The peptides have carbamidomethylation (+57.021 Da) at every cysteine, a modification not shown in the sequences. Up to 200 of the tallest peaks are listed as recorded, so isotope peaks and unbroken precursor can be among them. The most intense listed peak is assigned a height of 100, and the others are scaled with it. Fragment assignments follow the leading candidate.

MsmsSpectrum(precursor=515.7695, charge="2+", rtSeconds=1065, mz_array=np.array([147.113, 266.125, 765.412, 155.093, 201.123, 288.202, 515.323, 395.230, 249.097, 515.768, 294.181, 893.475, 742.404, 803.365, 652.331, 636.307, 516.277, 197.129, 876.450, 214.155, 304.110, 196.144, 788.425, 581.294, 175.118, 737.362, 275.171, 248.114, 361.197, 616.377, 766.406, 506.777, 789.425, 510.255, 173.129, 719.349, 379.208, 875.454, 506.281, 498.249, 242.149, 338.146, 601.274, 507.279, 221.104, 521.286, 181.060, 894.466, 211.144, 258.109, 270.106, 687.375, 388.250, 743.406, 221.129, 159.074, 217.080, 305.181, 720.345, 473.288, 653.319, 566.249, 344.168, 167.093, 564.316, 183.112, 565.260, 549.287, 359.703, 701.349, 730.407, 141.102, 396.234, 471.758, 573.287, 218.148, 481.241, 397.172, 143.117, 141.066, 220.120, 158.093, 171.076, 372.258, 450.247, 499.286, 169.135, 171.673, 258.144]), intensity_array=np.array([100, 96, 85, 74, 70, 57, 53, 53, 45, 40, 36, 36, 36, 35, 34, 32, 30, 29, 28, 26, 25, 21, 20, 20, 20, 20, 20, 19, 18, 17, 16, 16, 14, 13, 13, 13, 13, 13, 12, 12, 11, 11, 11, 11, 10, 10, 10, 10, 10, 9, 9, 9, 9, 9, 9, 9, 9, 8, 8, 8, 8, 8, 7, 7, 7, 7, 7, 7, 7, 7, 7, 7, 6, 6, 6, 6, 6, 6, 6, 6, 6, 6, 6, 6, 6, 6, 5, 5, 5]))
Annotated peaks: 147.113 is y1 | 214.155 is internal QL-CO | 242.149 is internal QL | 248.114 is b2-H2O | 249.097 is b2-NH3 | 258.109 is internal AAD | 266.125 is b2 | 294.181 is y2 | 361.197 is b3-H2O | 379.208 is b3 | 395.230 is y3 | 396.234 is y3 isotope | 450.247 is b4 | 510.255 is y4 | 515.768 is prec 2+ | 521.286 is b5 | 581.294 is y5 | 636.307 is b6 | 652.331 is y6 | 719.349 is b7-H2O | 720.345 is b7-H2O isotope | 737.362 is b7 | 765.412 is y7 | 875.454 is y8-H2O | 876.450 is y8-NH3 | 893.475 is y8
Best candidate: HQLAADTFK (confidence 0.99)
Calculated mass: 1029.5243 Da | Share of listed intensity explained: 46% | Bonds covered: 8 of 8 | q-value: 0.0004 | Measured neutral mass: 1029.524 Da | Cleavage: one end was not made by the enzyme | Stretches of unproven order: none

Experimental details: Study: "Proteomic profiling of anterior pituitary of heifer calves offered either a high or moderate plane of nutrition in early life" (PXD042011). The sample was taken from Bos taurus. Recorded for this sample: material: anterior pituitary; time: 21 weeks of age. Peptides were produced with trypsin as the protease. The spectra come from Q Exactive HF, and fragmentation was by HCD.